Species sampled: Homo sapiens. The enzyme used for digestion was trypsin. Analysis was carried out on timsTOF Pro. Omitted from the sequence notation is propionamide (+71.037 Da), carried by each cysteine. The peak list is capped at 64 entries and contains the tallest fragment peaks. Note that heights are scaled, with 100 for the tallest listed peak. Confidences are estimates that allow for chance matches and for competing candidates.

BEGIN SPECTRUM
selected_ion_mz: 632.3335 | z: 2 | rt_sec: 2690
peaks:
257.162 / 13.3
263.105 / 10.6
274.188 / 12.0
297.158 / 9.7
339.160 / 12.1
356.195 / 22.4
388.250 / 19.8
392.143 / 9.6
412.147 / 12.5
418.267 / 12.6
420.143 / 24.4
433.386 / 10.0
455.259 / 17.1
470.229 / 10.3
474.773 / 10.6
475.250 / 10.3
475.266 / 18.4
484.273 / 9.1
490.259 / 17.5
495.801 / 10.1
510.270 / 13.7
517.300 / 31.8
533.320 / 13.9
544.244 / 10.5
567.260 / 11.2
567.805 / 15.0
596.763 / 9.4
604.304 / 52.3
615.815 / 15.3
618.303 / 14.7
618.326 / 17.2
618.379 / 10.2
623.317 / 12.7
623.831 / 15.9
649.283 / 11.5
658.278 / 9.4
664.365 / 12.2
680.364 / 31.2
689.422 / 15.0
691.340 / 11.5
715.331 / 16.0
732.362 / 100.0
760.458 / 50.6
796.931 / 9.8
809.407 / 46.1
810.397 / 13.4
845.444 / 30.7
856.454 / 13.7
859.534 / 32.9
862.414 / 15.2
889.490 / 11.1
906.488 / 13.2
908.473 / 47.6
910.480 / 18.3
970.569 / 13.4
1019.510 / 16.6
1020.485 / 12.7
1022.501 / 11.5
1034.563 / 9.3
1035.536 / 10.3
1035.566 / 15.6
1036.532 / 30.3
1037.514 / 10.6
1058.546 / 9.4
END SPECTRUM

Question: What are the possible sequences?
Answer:
- NLQVEYEQLK, probability 99%

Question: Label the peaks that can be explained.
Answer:
517.30 → y4
680.36 → y5
809.41 → y6
908.47 → y7
1036.53 → y8
356.20 → b3
455.26 → b4
1019.51 → y8-NH3

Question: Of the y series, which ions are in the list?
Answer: y4, y5, y6, y7 and y8.

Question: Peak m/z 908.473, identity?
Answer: m/z 908.473 is labelled y7, which refers to the last 7 residues (VEYEQLK), charge 1+.